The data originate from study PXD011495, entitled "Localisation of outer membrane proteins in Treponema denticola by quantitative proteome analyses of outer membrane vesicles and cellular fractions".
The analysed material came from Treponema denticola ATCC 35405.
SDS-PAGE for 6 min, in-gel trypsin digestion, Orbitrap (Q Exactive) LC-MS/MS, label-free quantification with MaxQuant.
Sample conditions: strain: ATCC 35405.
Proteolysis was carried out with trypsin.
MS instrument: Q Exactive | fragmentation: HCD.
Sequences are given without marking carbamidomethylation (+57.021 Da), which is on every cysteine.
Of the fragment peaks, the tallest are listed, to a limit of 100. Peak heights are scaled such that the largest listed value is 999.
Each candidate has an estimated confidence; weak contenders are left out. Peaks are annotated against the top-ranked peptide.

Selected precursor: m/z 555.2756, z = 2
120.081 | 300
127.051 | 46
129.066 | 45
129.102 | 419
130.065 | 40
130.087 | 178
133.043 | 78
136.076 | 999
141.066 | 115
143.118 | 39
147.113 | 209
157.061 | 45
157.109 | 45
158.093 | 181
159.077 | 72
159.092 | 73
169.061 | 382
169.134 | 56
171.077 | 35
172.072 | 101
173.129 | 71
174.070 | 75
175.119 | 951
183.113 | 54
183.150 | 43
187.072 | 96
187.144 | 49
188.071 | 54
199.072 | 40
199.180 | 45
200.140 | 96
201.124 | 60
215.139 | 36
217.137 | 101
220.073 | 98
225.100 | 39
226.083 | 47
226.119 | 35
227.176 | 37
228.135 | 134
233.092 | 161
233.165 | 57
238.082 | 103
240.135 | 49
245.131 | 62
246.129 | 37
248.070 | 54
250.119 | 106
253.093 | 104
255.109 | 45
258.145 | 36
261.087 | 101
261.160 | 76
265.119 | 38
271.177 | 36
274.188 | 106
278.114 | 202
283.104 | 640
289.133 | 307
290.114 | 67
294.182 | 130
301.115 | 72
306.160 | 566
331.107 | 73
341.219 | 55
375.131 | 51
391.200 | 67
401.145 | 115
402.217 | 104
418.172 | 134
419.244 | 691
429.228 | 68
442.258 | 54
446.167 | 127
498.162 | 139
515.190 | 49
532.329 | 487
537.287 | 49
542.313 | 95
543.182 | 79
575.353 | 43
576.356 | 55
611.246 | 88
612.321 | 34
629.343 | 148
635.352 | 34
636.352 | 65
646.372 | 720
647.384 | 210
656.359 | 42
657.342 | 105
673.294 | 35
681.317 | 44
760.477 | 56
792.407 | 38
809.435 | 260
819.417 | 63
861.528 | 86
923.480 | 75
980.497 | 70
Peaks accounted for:
y1 +R	175.119
y2 +M	306.160
y3 +I	419.244
y4 +I	532.329
y5 +N	646.372
y6 +Y	809.435
y7 +N	923.480
y8 +G	980.497
b2 +EG	187.072
b3 +N	301.115
y1-18	157.109
y1-17	158.093
y2-17	289.133
y3-17	402.217
y5-17	629.343
y6-17	792.407
b2-18	169.061
b3-18	283.104
b4-18	446.167
b6-18	673.294
a2	159.077
GN internal	172.072
II-28 internal	199.180
NI-28 internal	200.140
IM-28 internal	217.137
II internal	227.176
NI internal	228.135
IM internal	245.131
NY-28 internal	250.119
NY internal	278.114
NII internal	341.219
YNI internal	391.200
immonium Y	136.076
First choice: EGNYNIIMR
Match probability: 0.99
Elemental formula: C47H76N14O15S | Protein: VWFA domain-containing protein (TDE_2694, Q73J82) | Residues whose order the peaks leave open: none